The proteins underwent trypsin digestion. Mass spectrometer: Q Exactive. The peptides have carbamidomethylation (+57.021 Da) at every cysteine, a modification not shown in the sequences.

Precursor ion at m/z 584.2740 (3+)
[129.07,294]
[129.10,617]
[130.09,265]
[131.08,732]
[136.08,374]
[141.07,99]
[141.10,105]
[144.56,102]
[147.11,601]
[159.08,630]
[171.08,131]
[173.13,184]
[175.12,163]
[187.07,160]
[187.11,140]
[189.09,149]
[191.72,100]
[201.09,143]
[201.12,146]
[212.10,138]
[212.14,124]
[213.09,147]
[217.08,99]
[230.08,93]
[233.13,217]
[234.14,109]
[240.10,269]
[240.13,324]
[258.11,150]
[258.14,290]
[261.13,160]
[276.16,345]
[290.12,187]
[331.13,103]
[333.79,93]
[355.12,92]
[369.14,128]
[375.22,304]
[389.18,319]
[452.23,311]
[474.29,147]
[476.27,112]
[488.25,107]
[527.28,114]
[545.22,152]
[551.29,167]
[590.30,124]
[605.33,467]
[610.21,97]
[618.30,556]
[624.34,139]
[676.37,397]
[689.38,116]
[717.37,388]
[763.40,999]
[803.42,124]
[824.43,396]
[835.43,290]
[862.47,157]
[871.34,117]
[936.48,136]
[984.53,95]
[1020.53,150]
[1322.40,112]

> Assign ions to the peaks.
147.11 = y1; 276.16 = y2; 375.22 = y3; 474.29 = y4; 605.33 = y5; 676.37 = y6; 763.40 = y7; 862.47 = y8; 1020.53 = y10; 159.08 = b2; 545.22 = b5; 129.10 = y1-H2O; 130.09 = y1-NH3; 258.14 = y2-H2O; 141.07 = b2-H2O; 871.34 = b9-H2O; 131.08 = a2; 290.12 = int(SAM); 389.18 = int(VSAM)

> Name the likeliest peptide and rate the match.
SAEQEGEGTVSAMVVEK, 0.90
Probably co-isolated: RGFQEVVTPNIYNSK [z=3] - 234.14 = y2; 618.30 = b5; 624.34 = y5; 717.37 = b6; 835.43 = y7; 936.48 = y8